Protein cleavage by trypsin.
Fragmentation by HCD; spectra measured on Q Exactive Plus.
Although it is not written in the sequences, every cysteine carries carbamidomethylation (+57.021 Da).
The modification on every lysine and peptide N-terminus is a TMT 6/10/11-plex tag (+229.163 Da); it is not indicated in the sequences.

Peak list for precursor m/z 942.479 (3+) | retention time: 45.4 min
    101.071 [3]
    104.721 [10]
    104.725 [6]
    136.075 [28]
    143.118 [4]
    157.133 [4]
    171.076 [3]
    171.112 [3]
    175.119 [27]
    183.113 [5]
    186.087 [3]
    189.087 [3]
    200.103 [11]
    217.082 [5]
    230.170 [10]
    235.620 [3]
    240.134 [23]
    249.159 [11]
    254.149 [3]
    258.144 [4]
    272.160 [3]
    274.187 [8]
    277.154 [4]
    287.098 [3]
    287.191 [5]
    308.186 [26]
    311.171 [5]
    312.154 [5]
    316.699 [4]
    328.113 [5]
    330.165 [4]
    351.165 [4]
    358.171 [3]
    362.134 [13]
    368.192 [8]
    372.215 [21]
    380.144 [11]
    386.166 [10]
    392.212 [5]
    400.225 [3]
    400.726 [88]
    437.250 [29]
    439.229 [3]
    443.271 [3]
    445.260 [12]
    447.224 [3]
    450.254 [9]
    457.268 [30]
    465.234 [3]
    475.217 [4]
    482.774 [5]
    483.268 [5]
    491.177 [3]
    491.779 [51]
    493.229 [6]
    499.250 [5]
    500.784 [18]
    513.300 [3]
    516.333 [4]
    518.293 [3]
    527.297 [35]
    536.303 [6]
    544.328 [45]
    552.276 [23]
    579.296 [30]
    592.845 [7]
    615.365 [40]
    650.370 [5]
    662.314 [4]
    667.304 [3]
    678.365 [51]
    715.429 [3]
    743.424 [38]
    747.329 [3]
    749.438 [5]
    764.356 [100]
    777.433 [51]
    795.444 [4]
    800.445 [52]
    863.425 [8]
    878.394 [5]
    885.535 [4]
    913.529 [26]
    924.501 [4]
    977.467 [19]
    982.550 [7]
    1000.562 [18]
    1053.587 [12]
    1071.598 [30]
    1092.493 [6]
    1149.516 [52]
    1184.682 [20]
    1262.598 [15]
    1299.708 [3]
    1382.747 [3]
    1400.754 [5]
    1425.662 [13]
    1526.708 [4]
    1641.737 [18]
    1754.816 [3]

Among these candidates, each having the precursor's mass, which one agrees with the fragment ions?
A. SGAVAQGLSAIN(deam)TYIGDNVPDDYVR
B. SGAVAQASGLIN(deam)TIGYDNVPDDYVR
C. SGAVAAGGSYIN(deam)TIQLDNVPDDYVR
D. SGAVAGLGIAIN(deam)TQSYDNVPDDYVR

Candidate A. Matched b and y ions stand at 26 for A, 21 for B, 14 for C and 12 for D.

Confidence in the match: firm, 99%
Interpreted peaks: 764.356 (y6); 800.445 (b7); 1149.516 (y10); 544.328 (b4); 615.365 (b5); 743.424 (b6); 1071.598 (b10); 437.250 (y3); 136.075 (imm(Y)); 175.119 (y1); 913.529 (b8); 552.276 (y4); 240.134 (internal-GLS-H2O); 1184.682 (b11); 977.467 (y8); 1000.562 (b9); 1641.737 (y14); 1262.598 (y11); 362.134 (internal-N(deam)TY-H2O); 1425.662 (y12); 445.260 (b3); 1053.587 (b10-H2O); 249.159 (internal-YI-CO); 380.144 (internal-N(deam)TY); 200.103 (internal-AQ); 386.166 (internal-GDNV); 230.170 (tag ion); 274.187 (y2); 863.425 (y7); 982.550 (b9-H2O); 493.229 (internal-IN(deam)TY); 1092.493 (y9); 311.171 (internal-NVP); 217.082 (internal-N(deam)T); 328.113 (internal-PDD); 1400.754 (b13); 312.154 (internal-VPD); 330.165 (internal-IN(deam)T); 277.154 (internal-YI); 1526.708 (y13); 143.118 (internal-AV-CO); 885.535 (a8); 258.144 (internal-GLS); 516.333 (a4); 287.098 (internal-GDN); 186.087 (internal-QG); 272.160 (internal-LSA); 254.149 (internal-LSA-H2O); 747.329 (y6-NH3); 1754.816 (y15); 101.071 (imm(Q)); 189.087 (internal-N(deam)T-CO); 171.112 (internal-AV); 491.177 (internal-PDDY); 1299.708 (b12); 667.304 (y5); 1382.747 (b13-H2O); 715.429 (a6)